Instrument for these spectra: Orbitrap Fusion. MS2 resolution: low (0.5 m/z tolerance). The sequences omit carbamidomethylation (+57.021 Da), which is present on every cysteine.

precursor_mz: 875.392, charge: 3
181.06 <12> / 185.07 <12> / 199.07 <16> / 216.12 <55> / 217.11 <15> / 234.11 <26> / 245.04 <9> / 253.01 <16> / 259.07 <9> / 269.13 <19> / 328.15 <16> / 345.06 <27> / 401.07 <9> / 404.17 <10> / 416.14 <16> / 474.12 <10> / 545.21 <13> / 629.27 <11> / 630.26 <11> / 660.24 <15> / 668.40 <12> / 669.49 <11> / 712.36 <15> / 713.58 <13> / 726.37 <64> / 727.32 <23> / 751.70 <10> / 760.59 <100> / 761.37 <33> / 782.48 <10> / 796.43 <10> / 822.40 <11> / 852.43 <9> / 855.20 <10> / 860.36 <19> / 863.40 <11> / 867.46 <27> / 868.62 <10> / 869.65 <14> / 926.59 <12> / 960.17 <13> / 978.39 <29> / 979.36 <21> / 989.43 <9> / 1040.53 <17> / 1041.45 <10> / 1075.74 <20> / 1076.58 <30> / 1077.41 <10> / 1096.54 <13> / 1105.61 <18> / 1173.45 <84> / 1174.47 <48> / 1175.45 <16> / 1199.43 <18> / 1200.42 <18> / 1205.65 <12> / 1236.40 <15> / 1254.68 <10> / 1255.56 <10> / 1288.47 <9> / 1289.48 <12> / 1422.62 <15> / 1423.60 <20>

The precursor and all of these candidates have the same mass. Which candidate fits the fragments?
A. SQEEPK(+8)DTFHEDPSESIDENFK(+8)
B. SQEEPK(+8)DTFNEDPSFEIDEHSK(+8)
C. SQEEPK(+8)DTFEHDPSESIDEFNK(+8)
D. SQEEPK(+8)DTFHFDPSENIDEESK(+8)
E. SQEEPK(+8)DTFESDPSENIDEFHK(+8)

(C)
Matched fragment ions of the b and y series: 17 for A, 5 for B, 20 for C, 5 for D and 9 for E.

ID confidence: confident, 99%
Identified fragments:
269.13,y2+ +NK(+8)
416.14,y3+ +F
545.21,y4+ +E
660.24,y5+ +D
860.36,y7+ +SI
989.43,y8+ +E
1173.45,y10+ +PS
1288.47,y11+ +D
760.59,y19+++
216.12,b2+ +SQ
345.06,b3+ +E
474.12,b4+ +E
822.40,b7+ +PK(+8)D
1199.43,b10+ +TFE
726.37,b12++ +HD
926.59,b16++
1040.53,b18++ +ID
869.65,p-H2O+++
1174.47,y10+ isotope